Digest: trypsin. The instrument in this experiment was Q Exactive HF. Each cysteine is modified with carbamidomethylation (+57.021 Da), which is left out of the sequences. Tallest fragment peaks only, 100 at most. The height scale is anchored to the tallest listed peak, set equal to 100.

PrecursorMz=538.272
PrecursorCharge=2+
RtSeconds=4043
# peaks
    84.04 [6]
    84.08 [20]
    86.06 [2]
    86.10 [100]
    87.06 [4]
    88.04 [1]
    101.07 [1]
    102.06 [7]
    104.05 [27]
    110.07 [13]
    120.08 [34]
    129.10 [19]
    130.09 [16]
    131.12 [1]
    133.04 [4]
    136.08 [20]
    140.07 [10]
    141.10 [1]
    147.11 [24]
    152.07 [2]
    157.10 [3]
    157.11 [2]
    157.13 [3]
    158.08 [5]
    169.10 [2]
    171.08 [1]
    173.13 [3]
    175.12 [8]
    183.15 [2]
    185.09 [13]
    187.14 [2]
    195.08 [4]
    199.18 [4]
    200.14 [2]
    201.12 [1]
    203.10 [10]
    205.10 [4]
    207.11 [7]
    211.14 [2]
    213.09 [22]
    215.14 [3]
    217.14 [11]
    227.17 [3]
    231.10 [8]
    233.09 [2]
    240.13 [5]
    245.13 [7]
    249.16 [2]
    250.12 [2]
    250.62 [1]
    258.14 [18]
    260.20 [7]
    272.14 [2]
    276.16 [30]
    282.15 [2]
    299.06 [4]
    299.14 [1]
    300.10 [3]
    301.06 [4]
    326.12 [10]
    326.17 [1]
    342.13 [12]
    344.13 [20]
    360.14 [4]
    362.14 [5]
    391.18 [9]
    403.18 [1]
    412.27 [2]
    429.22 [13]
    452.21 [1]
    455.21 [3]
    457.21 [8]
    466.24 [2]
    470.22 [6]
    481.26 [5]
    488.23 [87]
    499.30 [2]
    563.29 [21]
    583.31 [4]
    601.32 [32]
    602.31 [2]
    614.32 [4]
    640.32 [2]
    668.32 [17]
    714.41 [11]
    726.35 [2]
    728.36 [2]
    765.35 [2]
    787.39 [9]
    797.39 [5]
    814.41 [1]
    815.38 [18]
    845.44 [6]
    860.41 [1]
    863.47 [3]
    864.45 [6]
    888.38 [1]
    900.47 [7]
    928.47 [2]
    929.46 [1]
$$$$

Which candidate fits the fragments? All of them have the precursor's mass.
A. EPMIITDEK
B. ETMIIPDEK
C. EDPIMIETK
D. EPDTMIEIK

B

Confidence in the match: 0.99
Assignments: immonium E-H2O at 84.04; immonium K-NH3 at 84.08; immonium L/I at 86.10; immonium D at 88.04; a1 at 102.06; immonium M at 104.05; y1-H2O at 129.10; y1-NH3 at 130.09; y1 at 147.11; internal IP-CO at 183.15; internal II-CO at 199.18; a2 at 203.10; internal TM-CO at 205.10; internal IP at 211.14; b2-H2O at 213.09; internal MI-CO at 217.14; internal II at 227.17; b2 at 231.10; internal TM at 233.09; internal MI at 245.13; y2-H2O at 258.14; y2 at 276.16; internal IPD at 326.17; internal PDE at 342.13; b3-H2O at 344.13; b3 at 362.14; y3 at 391.18; internal IPDE at 455.21; b4-H2O at 457.21; y4-H2O at 470.22; y4 at 488.23; y5-H2O at 583.31; y5 at 601.32; y6 at 714.41; y7 at 845.44; y8-NH3 at 929.46